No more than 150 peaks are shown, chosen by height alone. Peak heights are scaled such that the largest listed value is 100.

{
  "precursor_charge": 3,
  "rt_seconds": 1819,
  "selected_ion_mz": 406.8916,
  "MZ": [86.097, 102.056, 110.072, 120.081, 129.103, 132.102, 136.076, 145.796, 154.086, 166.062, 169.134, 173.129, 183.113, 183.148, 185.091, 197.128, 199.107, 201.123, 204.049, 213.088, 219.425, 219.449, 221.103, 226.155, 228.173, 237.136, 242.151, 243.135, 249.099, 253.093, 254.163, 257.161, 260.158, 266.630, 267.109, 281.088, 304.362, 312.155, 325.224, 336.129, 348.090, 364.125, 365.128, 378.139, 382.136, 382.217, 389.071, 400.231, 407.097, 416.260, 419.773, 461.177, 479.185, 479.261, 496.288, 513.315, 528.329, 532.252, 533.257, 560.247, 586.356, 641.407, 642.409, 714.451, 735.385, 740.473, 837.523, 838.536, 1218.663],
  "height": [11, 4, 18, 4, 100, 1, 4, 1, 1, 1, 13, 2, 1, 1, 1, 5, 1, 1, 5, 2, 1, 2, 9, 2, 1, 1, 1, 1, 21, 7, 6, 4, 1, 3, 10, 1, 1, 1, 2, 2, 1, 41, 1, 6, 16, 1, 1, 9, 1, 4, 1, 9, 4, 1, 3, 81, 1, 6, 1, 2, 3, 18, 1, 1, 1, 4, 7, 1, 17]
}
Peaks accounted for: y(1) +L at 132.10, y(2) +Q at 260.16, y(3) +R at 416.26, y(4) +P at 513.32, y(4)^2+ at 257.16, y(5) +K at 641.41, y(6) +V at 740.47, y(7) +P at 837.52, b(2) +EH at 267.11, b(3) +D at 382.14, b(4) +P at 479.19, y(2)-H2O at 242.15, y(2)-NH3 at 243.14, y(4)-NH3 at 496.29, b(2)-H2O at 249.10, b(3)-H2O at 364.13, b(4)-H2O at 461.18, b(5)-H2O at 560.25, a(1) at 102.06, parent at 1218.66, internal PV-CO at 169.13, internal DP-CO at 185.09, internal PV at 197.13, internal DP at 213.09, internal KP at 226.16, internal HD at 253.09, internal PR at 254.16, internal DPV at 312.16, internal PVK at 325.22, internal PRQ at 382.22, immonium L/I at 86.10, immonium H at 110.07, b(3)-H2O isotope at 365.13, y(5) isotope at 642.41
Candidate: EHDPVKPRQL
Posterior probability: 0.99
Modified residues: none
Precursor error: +1.1 ppm
Share of listed intensity explained: 64%
Neutral mass: 1217.653 Da
Order not fixed by the main ion series: E1-H2

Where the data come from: Taxon: Homo sapiens. Experimental condition: extract: MHC class I immunoprecipitated peptides. These are peptides measured without any protease digest. Data were collected on orbitrap.